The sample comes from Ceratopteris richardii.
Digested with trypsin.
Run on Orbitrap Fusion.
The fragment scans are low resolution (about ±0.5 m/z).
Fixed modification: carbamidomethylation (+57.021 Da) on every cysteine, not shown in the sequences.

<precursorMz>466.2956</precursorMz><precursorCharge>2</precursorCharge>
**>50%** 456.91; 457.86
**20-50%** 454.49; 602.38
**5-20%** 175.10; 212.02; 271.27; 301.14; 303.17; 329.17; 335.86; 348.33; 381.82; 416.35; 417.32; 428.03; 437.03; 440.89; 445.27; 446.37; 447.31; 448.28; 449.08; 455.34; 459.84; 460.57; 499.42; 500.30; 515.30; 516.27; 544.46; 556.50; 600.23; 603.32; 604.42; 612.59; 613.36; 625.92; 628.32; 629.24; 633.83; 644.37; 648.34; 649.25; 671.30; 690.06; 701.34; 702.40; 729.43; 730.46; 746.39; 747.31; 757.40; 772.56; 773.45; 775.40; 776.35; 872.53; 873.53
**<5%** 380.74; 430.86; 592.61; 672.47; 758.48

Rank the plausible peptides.
RFLVQLR
Confidence: confident

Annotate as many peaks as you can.
m/z 175.10: y1
m/z 416.35: y3
m/z 456.91: p-H2O^2
m/z 515.30: y4
m/z 516.27: b4
m/z 628.32: y5
m/z 629.24: y5+i
m/z 644.37: b5
m/z 729.43: a6
m/z 757.40: b6
m/z 775.40: y6
m/z 776.35: y6+i